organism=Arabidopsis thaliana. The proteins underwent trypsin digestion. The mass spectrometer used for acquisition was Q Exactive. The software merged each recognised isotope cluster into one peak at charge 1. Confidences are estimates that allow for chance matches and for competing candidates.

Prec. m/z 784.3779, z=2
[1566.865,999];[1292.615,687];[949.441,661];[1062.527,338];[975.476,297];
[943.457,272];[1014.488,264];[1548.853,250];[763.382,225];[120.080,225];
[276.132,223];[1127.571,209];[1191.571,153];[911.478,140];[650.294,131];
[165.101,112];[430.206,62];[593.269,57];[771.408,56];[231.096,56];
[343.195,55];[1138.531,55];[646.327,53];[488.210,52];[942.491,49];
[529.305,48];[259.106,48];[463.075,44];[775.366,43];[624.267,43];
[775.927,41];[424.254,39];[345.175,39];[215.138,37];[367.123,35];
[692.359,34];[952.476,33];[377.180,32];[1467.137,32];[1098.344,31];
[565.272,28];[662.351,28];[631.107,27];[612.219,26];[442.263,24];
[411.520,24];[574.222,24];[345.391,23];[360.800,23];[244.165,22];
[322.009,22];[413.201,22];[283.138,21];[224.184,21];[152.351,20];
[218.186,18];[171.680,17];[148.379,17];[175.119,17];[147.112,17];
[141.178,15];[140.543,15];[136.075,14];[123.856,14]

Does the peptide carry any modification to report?
No, none to report.

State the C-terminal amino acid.
That is lysine (K).

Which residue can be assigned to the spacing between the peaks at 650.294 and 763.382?
Measured gap 113.088 versus residue mass 113.084: a match to leucine or isoleucine (L/I).

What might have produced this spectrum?
1. FQTEIGELGTEESK [confident]

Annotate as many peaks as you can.
147.112 y1; 593.269 y5; 650.294 y6; 763.382 y7; 949.441 y9; 1062.527 y10; 1191.571 y11; 1292.615 y12; 276.132 b2; 377.180 b3; 975.476 b9; 345.175 y3-H2O; 259.106 b2-NH3; 488.210 b4-H2O; 775.366 prec-H2O^2; 231.096 internal-TE; 120.080 F immonium